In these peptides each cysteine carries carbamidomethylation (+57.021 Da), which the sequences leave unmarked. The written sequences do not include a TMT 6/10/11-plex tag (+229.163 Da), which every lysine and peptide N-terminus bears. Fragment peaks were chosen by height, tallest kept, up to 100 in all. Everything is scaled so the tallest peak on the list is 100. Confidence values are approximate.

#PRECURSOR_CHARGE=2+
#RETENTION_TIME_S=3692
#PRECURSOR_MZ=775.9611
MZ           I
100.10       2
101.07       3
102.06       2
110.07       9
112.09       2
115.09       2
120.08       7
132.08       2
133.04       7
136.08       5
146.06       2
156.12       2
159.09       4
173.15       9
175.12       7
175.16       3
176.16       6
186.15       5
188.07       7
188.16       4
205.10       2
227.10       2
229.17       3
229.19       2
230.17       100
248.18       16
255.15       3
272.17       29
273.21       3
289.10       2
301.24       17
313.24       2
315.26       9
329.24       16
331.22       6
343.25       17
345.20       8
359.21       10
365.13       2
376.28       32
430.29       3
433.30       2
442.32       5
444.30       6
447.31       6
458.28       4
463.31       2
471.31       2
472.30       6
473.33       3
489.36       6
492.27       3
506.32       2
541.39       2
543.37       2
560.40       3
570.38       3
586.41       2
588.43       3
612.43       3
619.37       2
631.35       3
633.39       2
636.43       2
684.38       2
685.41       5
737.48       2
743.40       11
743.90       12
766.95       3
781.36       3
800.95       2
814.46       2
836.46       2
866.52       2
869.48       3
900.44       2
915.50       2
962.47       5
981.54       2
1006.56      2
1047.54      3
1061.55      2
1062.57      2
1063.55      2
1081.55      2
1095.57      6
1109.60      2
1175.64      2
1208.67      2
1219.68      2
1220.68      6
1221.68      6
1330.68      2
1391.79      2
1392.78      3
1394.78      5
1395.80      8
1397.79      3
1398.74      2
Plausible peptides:
  LVQDETFIK - 0.99
Mods: only the fixed ones; Error: -2.9 ppm; Matched intensity: 37%; Cleavages seen: 8 of 8; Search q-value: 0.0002; Precursor neutral mass: 1549.908 Da; Order not shown by the fragments: none
Peak annotations: 101.07 -> imm. Q; 102.06 -> imm. E; 120.08 -> imm. F; 230.17 -> tag ion; 315.26 -> a1; 343.25 -> b1; 376.28 -> y1; 442.32 -> b2; 489.36 -> y2; 570.38 -> b3; 636.43 -> y3; 685.41 -> b4; 737.48 -> y4; 766.95 -> precursor-H2O 2+; 814.46 -> b5; 866.52 -> y5; 915.50 -> b6; 981.54 -> y6; 1062.57 -> b7; 1109.60 -> y7; 1175.64 -> b8; 1208.67 -> y8

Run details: Digestion enzyme: trypsin. Instrument = Q Exactive; fragmentation = HCD.